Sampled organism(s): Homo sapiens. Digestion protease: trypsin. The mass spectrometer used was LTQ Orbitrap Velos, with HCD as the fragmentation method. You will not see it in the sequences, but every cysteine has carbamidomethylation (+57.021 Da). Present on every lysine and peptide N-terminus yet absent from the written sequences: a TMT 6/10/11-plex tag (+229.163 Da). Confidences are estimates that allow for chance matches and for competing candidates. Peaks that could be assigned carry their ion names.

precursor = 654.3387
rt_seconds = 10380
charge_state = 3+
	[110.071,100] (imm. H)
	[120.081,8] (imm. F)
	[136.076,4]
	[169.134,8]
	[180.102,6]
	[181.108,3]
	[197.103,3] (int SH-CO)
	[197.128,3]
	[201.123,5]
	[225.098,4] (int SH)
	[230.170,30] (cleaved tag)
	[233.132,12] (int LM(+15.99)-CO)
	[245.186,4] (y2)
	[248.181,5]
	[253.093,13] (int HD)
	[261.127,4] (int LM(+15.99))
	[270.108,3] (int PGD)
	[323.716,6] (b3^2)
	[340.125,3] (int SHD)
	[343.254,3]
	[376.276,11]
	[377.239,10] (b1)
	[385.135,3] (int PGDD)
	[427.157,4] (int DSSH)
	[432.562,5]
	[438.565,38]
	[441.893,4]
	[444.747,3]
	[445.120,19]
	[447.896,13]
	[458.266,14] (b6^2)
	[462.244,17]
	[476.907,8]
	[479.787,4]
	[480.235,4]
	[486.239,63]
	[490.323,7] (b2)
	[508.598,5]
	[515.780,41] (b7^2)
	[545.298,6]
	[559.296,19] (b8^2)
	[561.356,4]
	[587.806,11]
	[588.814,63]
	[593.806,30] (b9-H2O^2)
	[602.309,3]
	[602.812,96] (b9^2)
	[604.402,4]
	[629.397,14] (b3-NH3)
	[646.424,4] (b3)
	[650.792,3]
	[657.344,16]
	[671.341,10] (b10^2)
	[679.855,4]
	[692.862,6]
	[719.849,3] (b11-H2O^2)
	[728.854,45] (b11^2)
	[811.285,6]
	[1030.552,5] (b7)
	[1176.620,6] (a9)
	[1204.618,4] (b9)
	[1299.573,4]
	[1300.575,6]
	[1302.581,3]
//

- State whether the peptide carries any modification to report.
  Yes, modified as follows: oxidation on M13.

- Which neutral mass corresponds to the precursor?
  1959.994 Da. Working: subtract the proton mass 1.00728 from the m/z, then multiply by 3.

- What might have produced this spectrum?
  FLRPGDDSSHDLM(+15.99)LL
Confidence in the match: high, 99%

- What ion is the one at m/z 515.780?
  m/z 515.780 = b7^2; the first 7 residues (FLRPGDD), charge 2+.